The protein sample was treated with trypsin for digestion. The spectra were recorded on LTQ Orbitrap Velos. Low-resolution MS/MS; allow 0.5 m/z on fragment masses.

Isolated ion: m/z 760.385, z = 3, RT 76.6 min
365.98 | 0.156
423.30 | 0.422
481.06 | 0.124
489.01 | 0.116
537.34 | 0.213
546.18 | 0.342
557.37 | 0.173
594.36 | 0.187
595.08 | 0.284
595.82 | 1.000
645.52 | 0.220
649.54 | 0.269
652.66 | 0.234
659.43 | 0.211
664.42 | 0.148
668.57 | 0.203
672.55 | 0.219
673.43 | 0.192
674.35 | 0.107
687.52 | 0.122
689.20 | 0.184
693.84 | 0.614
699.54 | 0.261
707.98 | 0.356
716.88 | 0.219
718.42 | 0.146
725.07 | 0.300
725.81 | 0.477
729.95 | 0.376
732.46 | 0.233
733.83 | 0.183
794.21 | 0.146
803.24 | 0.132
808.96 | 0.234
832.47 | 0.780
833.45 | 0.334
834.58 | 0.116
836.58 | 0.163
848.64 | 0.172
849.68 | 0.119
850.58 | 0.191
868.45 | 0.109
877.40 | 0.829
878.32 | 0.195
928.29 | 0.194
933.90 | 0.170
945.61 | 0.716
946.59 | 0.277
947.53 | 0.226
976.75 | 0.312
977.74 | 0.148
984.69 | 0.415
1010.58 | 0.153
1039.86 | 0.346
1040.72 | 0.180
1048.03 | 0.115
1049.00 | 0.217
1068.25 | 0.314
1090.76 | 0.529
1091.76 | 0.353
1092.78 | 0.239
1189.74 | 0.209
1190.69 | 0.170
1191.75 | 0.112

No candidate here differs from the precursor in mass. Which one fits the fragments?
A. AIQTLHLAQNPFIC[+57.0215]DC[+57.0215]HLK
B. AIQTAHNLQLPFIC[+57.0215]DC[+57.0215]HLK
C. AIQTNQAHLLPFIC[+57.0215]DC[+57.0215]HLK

A; AIQTLHLAQNPFIC[+57.0215]DC[+57.0215]HLK. The b and y ions that match come to 19 for A, 16 for B and 16 for C.

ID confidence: very strong
What each peak is: y14(2+) 877.40, y6 832.47, y7 945.61, b10 1090.76, b10 iso1 1091.76, b10(2+) 546.18, y6 iso1 833.45, b9 976.75, y7 iso1 946.59, y10(2+) 652.66, y5 672.55, y9 1189.74, y4 557.37, b8 848.64, y15(2+) 933.90, y9 iso1 1190.69, b17(2+) 1010.58, b9 iso1 977.74, b8 iso1 849.68, b9(2+) 489.01